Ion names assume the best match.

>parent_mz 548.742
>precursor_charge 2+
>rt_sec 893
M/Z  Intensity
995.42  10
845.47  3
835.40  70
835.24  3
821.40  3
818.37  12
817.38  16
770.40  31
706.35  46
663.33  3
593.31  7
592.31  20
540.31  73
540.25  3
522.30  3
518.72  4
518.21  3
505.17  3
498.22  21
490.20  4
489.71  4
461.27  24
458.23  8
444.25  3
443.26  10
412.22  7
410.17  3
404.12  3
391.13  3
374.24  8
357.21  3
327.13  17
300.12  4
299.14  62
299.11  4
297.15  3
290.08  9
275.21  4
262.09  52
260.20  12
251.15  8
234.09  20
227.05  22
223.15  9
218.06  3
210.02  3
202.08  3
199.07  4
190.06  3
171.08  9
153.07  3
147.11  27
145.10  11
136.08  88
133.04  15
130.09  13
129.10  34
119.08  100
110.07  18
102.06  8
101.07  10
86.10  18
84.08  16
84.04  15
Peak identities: y1 +K 147.11 | y2 +L 260.20 | y3 +N 374.24 | y4 +S 461.27 | y5 +M 592.31 | y6 +N 706.35 | y7 +E 835.40 | y8^2 +C(+57.02) 498.22 | b2 +TC(+57.02) 262.09 | b3 +E 391.13 | b4 +N 505.17 | y1-H2O 129.10 | y1-NH3 130.09 | y3-NH3 357.21 | y4-H2O 443.26 | y4-NH3 444.25 | y7-H2O 817.38 | y7-NH3 818.37 | a2 234.09 | internal-C(+57.02)EN 404.12 | imm E-H2O 84.04 | imm K-NH3 84.08 | imm L/I 86.10 | imm E 102.06 | imm C(cam) 133.04
Putative peptide: TC(+57.02)ENMSNLK (near certain, 99%)
PTMs: carbamidomethylation on C2; Elemental formula: C42H73N13O17S2; Matched intensity: 45%; Protein: Sulfide:quinone oxidoreductase, mitochondrial (NEZAVI_LOCUS10604, A0A9P0HGR7); Protein positions: 165-173; Precursor neutral mass: 1095.469 Da; Order taken from the database: none

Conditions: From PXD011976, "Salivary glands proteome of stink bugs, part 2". The sample analysed here came from Nezara viridula. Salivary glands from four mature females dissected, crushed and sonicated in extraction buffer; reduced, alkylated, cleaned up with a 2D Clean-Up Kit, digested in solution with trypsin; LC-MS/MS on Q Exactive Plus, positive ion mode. Sample details: material: salivary glands; sex and stage: mature female; extract: soluble protein extract, trypsin digest. Enzymatic digestion was performed using trypsin. Acquired on Q Exactive Plus.